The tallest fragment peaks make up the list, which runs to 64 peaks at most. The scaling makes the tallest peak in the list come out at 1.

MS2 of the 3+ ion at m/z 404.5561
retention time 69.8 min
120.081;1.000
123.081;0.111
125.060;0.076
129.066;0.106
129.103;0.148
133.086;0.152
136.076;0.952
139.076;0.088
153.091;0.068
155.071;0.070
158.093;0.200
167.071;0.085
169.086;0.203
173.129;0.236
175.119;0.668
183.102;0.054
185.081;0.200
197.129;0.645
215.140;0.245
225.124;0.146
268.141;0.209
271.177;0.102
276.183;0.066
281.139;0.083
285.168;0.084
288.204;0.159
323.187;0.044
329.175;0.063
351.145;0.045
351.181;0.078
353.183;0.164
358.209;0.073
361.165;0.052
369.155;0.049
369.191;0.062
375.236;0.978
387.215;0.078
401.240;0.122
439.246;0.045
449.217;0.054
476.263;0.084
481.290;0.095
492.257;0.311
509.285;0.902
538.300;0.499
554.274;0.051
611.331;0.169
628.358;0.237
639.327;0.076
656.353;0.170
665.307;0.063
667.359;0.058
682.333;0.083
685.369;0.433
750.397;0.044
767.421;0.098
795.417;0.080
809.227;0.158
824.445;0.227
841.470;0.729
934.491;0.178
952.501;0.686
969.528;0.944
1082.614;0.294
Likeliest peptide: ELQRFYSLR
Match probability: 99%
Theoretical neutral mass: 1210.6459 Da
Explained intensity: 67%
Cleavages seen: 8 of 8
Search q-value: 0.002
Source protein: Sorting nexin-29 (SNX29, Q8TEQ0)
Protein's organism: Homo sapiens
Observed mass: 1210.646 Da
Order not shown by the fragments: none
Fragment annotation: 175.119 y1+ | 288.204 y2+ | 375.236 y3+ | 538.300 y4+ | 685.369 y5+ | 841.470 y6+ | 969.528 y7+ | 1082.614 y8+ | 158.093 y1-NH3+ | 271.177 y2-NH3+ | 358.209 y3-NH3+ | 667.359 y5-H2O+ | 824.445 y6-NH3+ | 952.501 y7-NH3+ | 476.263 y7-H2O++ | 225.124 b2-H2O+ | 353.183 b3-H2O+ | 509.285 b4-H2O+ | 656.353 b5-H2O+ | 329.175 b5-NH3++ | 215.140 a2+ | 285.168 internal QR | 554.274 internal RFYS | 120.081 imm(F) | 136.076 imm(Y)

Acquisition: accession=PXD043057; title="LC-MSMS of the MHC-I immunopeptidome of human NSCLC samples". The sample originates from Homo sapiens. Sample conditions: material: lung tumor tissue; clinical group: non-small cell lung carcinoma; extract: MHC class I immunoprecipitation (W6/32), eluted peptides. Which protease was used? None; the peptides were measured undigested. Instrument used: orbitrap.